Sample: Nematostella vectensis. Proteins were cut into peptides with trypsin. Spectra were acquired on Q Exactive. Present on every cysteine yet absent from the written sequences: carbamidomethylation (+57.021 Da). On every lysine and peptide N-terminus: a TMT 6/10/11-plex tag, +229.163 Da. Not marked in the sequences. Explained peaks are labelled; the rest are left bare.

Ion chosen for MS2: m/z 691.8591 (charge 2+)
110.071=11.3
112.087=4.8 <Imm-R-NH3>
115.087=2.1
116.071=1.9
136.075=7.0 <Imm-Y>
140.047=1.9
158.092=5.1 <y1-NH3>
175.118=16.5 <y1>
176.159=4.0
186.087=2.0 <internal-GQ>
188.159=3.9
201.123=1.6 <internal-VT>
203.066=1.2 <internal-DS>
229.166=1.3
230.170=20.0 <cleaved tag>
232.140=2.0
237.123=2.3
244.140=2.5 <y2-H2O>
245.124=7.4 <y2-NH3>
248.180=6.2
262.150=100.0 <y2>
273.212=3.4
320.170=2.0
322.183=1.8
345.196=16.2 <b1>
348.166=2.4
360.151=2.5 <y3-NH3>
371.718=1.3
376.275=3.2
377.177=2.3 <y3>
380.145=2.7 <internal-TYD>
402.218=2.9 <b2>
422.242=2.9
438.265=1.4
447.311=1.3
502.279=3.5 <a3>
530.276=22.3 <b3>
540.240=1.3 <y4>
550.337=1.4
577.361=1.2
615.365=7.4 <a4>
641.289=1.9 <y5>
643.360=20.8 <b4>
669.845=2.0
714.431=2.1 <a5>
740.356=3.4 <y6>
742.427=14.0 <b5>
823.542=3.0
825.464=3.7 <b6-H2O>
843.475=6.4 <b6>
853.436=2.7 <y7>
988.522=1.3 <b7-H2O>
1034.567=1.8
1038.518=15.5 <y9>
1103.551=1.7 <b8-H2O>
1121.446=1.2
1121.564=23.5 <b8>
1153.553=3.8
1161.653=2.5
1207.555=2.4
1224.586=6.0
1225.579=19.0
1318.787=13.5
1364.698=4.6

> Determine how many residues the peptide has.
It contains 10 residues.

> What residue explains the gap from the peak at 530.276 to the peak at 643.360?
The separation is 113.084, consistent with leucine or isoleucine (L/I) at residue mass 113.084.

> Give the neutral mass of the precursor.
1381.704 Da [(m/z − 1.00728) × 2].

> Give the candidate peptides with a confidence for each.
N(+0.98)GQIVTYDSR
Est. probability: 99%
Alternatives: none close

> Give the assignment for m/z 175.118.
The signal at m/z 175.118 is annotated y1: the last residue (R), charge 1+.

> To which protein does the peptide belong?
Neogenin/DCC (A0A0A7LUI7), residues 276 to 285; the same sequence is also encoded elsewhere (other genes: 1).

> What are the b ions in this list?
b1, b2, b3, b4, b5, b6 and b8.

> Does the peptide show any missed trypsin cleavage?
Count: 0.